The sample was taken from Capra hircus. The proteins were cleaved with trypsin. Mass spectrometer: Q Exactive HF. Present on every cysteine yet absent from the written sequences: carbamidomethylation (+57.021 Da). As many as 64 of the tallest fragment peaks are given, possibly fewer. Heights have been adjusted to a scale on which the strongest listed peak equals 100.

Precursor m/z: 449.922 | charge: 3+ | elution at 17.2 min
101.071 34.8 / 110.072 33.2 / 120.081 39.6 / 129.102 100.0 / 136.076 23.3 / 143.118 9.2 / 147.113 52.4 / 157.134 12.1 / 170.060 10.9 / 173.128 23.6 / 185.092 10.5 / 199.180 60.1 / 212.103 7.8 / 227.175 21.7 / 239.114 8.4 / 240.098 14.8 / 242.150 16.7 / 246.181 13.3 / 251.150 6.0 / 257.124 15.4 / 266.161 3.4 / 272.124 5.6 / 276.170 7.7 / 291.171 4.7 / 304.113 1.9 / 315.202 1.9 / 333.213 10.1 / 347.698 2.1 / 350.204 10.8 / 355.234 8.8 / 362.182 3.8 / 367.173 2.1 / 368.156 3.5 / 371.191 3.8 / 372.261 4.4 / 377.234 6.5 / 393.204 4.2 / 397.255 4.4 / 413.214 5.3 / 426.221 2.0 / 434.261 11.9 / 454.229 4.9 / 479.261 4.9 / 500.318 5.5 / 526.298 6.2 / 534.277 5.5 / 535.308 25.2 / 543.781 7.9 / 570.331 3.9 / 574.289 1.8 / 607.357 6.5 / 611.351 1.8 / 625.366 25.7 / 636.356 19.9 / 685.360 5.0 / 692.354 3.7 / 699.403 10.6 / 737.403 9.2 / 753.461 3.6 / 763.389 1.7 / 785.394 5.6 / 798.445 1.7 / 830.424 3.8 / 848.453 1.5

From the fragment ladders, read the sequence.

The precursor's neutral mass is 1346.744 Da, given m/z 449.922 and charge 3+.

Take water plus a proton (19.018) as the start and read the y series from the C-terminus:
y1 147.113: +128.095 = K
y2 246.181: +99.068 = V
y3 333.213: +87.032 = S
y4 434.261: +101.048 = T
y5 535.308: +101.047 = T
y6 636.356: +101.048 = T
y7 737.403: +101.047 = T
MH+ - last y ion: 610.35 = residues left unassigned

Start at 1.007 (a proton) and follow the b series from the N-terminus:
b2 227.175: +226.168 = maybe L/I + L/I
b3 355.234: +128.059 = Q
b5 611.351: +256.117 = maybe Q + Q

These singly charged ions give only part of the sequence: <226.168>Q<256.117>TTTTSVK.

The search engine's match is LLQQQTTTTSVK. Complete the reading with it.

226.168: LL, 226.168 by calculation
256.117: QQ, 256.117 by calculation
Peptide mass: 1346.741 Da (calculated).

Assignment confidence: 0.99
Identified fragments: 101.071 imm Q, 129.102 y1-H2O, 147.113 y1, 199.180 a2, 227.175 b2, 246.181 y2, 315.202 y3-H2O, 333.213 y3, 355.234 b3, 434.261 y4, 535.308 y5, 611.351 b5, 636.356 y6, 737.403 y7